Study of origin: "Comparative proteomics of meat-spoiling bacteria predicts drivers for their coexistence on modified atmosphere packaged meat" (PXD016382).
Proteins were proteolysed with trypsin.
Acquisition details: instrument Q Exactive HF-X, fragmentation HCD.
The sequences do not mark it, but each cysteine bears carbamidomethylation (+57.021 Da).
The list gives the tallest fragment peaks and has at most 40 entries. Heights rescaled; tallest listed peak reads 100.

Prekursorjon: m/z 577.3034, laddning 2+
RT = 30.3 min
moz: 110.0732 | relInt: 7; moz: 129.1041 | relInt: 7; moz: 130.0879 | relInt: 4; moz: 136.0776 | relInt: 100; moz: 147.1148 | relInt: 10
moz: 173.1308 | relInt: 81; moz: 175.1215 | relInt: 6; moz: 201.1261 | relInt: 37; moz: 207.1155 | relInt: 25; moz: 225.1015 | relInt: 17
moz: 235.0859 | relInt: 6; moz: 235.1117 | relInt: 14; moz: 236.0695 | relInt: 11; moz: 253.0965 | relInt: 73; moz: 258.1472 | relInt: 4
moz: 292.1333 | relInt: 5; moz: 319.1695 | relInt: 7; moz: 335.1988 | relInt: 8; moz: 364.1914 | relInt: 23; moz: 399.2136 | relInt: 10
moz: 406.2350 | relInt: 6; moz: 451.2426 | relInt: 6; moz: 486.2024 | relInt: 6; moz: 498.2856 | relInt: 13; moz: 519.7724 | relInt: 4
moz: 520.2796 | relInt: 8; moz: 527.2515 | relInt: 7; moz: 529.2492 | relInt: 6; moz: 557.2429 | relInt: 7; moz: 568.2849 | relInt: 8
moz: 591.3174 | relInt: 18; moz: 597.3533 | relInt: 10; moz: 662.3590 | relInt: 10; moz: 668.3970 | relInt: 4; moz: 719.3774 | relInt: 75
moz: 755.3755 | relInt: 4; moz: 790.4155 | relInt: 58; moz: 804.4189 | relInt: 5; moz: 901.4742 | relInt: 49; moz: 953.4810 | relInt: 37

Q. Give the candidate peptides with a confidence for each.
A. SLYAGAANASTK
Confidence: firm

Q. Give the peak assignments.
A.
- y1, 147.1148
- y3, 335.1988
- y4, 406.2350
- y5, 520.2796
- y6, 591.3174
- y7, 662.3590
- y8, 719.3774
- y9, 790.4155
- y10, 953.4810
- b2, 201.1261
- b3, 364.1914
- y1-H2O, 129.1041
- y1-NH3, 130.0879
- a2, 173.1308
- internal YA-CO, 207.1155
- internal YA, 235.1117
- internal YAG, 292.1333
- Y immonium, 136.0776

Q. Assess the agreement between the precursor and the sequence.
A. The error is +12.8 ppm relative to the theoretical m/z of 577.2960.